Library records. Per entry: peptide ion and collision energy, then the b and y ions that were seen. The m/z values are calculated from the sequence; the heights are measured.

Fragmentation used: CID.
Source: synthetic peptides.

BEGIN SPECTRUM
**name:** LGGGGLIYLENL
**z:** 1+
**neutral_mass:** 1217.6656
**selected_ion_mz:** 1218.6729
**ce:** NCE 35
 mass/charge           RA   annotation
     342.177          300          b5+
     375.187          100          y3+
     455.261         1300          b6+
     488.271          100          y4+
     568.345         3000          b7+
     651.335         3201          y5+
     731.409         7100          b8+
     764.419         1300          y6+
     844.493         6001          b9+
     934.524          200          y8+
     973.535        10000         b10+
     991.546          700          y9+
    1048.567         2300         y10+
    1087.578         9399         b11+
    1105.589          900         y11+
END SPECTRUM

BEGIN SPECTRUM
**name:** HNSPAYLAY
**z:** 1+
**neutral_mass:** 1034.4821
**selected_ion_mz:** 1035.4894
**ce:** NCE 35
 mass/charge           RA   annotation
     339.141          400          b3+
     436.194          100          b4+
     507.231          600          b5+
     529.266          200          y4+
     670.294         2300          b6+
     697.356         3701          y6+
     783.378         6201          b7+
     784.388         2200          y7+
     854.416        10000          b8+
     898.430          300          y8+
END SPECTRUM

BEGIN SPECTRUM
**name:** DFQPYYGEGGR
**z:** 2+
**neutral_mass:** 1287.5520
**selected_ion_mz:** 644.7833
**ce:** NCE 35
 mass/charge           RA   annotation
     263.103          700          b2+
     289.162          200          y3+
     391.161         1600          b3+
     401.180          100         y7++
     449.706          300         y8++
     475.226         1100          y5+
     513.736         2000         y9++
     587.270          200        y10++
     638.289          400          y6+
     801.353          200          y7+
     814.341          700          b6+
     898.405        10000          y8+
    1000.405          200          b8+
    1026.464          300          y9+
END SPECTRUM

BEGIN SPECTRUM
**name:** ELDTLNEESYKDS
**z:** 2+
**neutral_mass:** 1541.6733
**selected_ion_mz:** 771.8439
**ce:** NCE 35
 mass/charge           RA   annotation
     221.077          909          y2+
     349.172        10000          y3+
     358.161         1818          b3+
     459.209         1818          b4+
     486.201         1818         y8++
     512.235         7271          y4+
     542.743          909         y9++
     572.293         4546          b5+
     593.267         2727        y10++
     599.267        10000          y5+
     650.781         8184        y11++
     661.809         1818        b11++
     686.336         2727          b6+
     707.323         2727        y12++
     728.310        10000          y6+
     815.378          909          b7+
     857.352         3635          y7+
     944.421         2727          b8+
     971.395         8184          y8+
    1031.453         1818          b9+
    1084.479         1818          y9+
    1185.527         1818         y10+
    1194.516         2727         b10+
    1300.554          909         y11+
END SPECTRUM